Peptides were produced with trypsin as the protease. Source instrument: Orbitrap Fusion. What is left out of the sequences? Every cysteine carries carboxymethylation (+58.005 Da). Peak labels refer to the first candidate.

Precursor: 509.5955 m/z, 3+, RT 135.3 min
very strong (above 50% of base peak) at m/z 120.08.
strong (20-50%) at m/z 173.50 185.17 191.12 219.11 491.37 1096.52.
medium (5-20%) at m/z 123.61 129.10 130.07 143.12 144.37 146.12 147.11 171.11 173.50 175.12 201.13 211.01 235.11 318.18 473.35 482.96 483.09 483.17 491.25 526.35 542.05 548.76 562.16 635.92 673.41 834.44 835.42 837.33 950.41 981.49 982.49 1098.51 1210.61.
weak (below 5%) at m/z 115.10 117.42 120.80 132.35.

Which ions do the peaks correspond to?
m/z 147.11: y1
m/z 673.41: y5
m/z 834.44: y6
m/z 981.49: y7
m/z 491.25: y7(2+)
m/z 1096.52: y8
m/z 548.76: y8(2+)
m/z 219.11: b2
m/z 318.18: b3
m/z 129.10: y1-H2O
m/z 191.12: a2
m/z 143.12: int AV-CO
m/z 171.11: int AV
m/z 120.08: imm F

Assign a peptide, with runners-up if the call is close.
1) FAVLDFCYHLLK - 99%

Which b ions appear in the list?
b2 and b3.

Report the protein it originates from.
Cytoplasmic FMR1-interacting protein 1 (CYFIP1, Q7L576), residues 1174 to 1185.

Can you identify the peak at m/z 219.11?
Assignment for m/z 219.11: b2, i.e. the first 2 residues (FA), charge 1+.